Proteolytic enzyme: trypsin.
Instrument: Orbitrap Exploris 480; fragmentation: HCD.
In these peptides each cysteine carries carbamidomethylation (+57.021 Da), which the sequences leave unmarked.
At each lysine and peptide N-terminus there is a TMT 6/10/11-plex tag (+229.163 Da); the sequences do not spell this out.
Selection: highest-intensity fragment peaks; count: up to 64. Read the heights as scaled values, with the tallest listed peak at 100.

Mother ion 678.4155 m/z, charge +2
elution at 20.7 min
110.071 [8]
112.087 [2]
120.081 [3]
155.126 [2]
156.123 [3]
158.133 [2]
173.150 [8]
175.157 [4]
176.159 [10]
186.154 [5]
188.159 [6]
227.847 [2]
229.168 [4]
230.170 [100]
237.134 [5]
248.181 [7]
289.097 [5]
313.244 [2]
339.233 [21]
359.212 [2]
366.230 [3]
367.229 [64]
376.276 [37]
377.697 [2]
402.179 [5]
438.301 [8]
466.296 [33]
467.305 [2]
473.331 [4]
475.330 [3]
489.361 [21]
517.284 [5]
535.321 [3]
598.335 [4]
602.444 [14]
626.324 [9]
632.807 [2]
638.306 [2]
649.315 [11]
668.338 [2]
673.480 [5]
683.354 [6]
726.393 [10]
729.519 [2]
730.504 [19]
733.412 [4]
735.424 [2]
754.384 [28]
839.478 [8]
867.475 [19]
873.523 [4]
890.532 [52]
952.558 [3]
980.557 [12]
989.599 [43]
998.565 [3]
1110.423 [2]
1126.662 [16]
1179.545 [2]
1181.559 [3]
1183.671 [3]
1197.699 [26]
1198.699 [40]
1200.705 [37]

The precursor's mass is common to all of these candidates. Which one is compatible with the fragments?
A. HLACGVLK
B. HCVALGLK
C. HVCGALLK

Answer: C

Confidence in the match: very strong
Fragment ions:
110.071  imm H
230.170  intact tag
289.097  internal-CGA
339.233  a1
367.229  b1
376.276  y1
377.697  b5^2
402.179  internal-CGAL
438.301  a2
466.296  b2
489.361  y2
598.335  a3
602.444  y3
626.324  b3
673.480  y4
683.354  b4
726.393  a5
730.504  y5
754.384  b5
839.478  a6
867.475  b6
890.532  y6
952.558  a7
980.557  b7
989.599  y7